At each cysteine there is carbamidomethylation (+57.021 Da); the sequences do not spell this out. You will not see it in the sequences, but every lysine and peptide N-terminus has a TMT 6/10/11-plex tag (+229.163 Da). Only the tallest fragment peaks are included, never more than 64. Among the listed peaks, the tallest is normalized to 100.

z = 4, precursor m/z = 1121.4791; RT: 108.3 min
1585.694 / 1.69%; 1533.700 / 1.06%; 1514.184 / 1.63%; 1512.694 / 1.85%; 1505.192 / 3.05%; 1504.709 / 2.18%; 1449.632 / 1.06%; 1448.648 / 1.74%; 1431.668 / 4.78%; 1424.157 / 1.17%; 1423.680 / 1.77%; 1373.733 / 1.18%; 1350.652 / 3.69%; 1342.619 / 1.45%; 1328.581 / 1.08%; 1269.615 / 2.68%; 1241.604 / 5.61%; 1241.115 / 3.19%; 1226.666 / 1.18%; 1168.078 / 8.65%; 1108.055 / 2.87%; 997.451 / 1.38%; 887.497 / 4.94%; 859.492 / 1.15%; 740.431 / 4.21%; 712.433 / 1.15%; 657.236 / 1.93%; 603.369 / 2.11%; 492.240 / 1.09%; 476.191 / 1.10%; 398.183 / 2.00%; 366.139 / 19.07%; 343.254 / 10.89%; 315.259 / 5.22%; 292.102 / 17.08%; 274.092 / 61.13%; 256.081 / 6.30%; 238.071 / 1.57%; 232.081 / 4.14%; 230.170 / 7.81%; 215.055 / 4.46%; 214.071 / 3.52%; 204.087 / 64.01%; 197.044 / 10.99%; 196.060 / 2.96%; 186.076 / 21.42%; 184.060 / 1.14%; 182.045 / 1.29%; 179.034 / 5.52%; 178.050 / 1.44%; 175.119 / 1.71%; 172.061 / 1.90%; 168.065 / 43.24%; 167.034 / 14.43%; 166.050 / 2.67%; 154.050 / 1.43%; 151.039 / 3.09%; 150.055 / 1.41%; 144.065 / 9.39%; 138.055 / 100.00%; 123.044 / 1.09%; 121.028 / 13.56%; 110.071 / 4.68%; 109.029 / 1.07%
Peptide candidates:
  IPYHFPIEFPEEDN(+2350.83)R - 0.90
Modifications: an N-glycan of composition HexNAc4Hex5Fuc1NeuAc2 on N14
Elemental formula: C187[13C]4H289N28[15N]O93
Mass error: -0.2 ppm
Matched intensity: 77%
Bonds covered: 7 of 14
Species: Canis lupus
Neutral mass: 4481.887 Da
Residues whose order the peaks leave open: P2-Y3, P6-E8, P10-N14
Matched peaks: 138.055: ox HexNAc fragment, 204.087: ox HexNAc, 274.092: ox NeuAc-H2O, 168.065: ox HexNAc-2H2O, 186.076: ox HexNAc-H2O, 366.139: ox HexHexNAc, 292.102: ox NeuAc, 343.254: b1, 144.065: ox HexNAc fragment, 1168.078: Y1 2+, 230.170: whole tag, 315.259: a1, 887.497: b5, 1431.668: Y4 2+, 110.071: immonium H, 740.431: b4, 1350.652: Y3 2+, 1269.615: Y2 2+, 603.369: b3, 398.183: int(PYH), 657.236: ox HexHexNAcNeuAc, 175.119: y1, 1373.733: b9, 1226.666: b8, 712.433: a4

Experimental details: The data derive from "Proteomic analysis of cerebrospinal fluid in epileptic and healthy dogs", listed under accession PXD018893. The sample was sourced from Canis lupus familiaris. Experimental condition: material: cerebrospinal fluid. The digest was prepared with trypsin. Spectra from Q Exactive Plus.